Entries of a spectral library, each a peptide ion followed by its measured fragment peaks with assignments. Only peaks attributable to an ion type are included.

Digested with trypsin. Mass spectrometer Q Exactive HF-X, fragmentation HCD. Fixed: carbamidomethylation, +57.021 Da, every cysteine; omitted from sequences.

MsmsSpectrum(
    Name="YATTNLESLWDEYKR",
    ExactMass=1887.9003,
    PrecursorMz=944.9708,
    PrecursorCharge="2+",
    masses=np.array([136.078,175.122,207.116,235.111,303.216,318.150,336.161,419.199,534.229,595.328,664.339,710.360,777.393,777.894,827.918,828.420,863.434,896.438,935.974,1009.524,1096.556,1225.606,1338.688,1452.736]),
    heights=np.array([82,62,39,54,17,16,22,21,20,40,19,33,25,27,38,43,16,72,17,31,87,100,42,29]),
    ion=["Imm-Y","y1","a2","b2","y2","b3-H2O","b3","b4-H2O","b5-NH3","y4","b6","y5","y12^2","y12^2 13C","y13^2","y13^2 13C","y14^2","y6","p-H2O^2","y7","y8","y9","y10","y11"]
)
Estimated confidence: high, 99%